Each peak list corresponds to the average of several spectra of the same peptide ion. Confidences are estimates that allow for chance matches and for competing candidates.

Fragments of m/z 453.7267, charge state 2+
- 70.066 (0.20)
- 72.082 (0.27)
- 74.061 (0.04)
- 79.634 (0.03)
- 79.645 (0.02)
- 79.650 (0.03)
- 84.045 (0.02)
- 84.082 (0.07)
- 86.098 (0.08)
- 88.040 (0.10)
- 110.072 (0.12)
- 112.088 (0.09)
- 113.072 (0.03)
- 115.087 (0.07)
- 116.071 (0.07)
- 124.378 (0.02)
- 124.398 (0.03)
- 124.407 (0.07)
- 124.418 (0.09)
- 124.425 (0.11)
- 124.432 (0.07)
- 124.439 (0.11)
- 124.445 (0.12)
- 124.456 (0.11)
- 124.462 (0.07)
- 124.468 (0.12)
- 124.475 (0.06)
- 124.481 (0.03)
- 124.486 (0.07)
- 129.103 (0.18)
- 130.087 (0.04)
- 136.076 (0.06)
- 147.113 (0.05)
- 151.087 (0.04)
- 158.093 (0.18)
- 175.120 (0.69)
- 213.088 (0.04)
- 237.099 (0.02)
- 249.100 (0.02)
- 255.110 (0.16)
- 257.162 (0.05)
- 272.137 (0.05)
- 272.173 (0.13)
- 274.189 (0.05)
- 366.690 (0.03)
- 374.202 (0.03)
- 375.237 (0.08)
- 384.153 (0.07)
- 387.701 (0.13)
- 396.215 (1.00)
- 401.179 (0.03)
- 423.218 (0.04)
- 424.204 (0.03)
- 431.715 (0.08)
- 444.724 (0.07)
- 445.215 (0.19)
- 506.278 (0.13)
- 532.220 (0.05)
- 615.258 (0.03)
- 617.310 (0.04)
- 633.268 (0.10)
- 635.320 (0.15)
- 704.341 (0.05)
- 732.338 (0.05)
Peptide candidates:
1) DREMTVR (confident)
Modified residues: none
Chemical formula: C35H63N13O13S
Theoretical neutral mass: 905.4389 Da
Explained intensity: 60%
Bonds covered: 6 of 6
Protein: Small-conductance mechanosensitive channel (mscS, P0C0S1)
Peak identities:
* 72.082 = imm. V
* 74.061 = imm. T
* 84.045 = imm. E-H2O
* 88.040 = a1
* 112.088 = imm. R-NH3
* 158.093 = y1-NH3
* 175.120 = y1
* 255.110 = b2-NH3
* 257.162 = y2-NH3
* 272.137 = b2
* 274.189 = y2
* 375.237 = y3
* 384.153 = b3-NH3
* 387.701 = y6-NH3^2
* 396.215 = y6^2
* 401.179 = b3
* 444.724 = p-H2O^2
* 445.215 = p-NH3^2
* 506.278 = y4
* 532.220 = b4
* 615.258 = b5-H2O
* 617.310 = y5-H2O
* 633.268 = b5
* 635.320 = y5
* 704.341 = a6
* 732.338 = b6

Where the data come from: Sample source (organism): Escherichia coli. Fragmentation technique: HCD.